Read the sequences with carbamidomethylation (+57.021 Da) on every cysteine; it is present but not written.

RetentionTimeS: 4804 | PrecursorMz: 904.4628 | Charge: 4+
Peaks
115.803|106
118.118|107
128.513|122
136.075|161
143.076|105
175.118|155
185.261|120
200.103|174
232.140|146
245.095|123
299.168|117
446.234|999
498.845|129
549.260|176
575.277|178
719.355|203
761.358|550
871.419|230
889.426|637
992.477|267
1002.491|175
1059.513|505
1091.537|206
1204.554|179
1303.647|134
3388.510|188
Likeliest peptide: GVGVNEYGLPM(ox)AVAQVLSQSLAQNLGIQWEPSSR (fairly confident)
PTMs: oxidation on M11 | Precursor error: +0.6 ppm | Share of listed intensity explained: 70% | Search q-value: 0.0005 | Observed mass: 3613.822 Da | Residues the ladder does not order: G1-L9, P10-A12, A14-L25, I27-Q28, P31-S33
Assignments: 175.12: y1 | 446.23: y4 | 575.28: y5 | 761.36: y6 | 1002.49: y8 | 1059.51: y9 | 889.43: b9 | 1204.55: b12 | 1303.65: b13 | 871.42: b9-H2O | 200.10: internal AQ | 245.10: internal PM(ox) | 299.17: internal VAQ | 136.08: immonium Y

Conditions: Species in the dataset: Mus musculus and Rattus norvegicus. Proteins were digested with trypsin.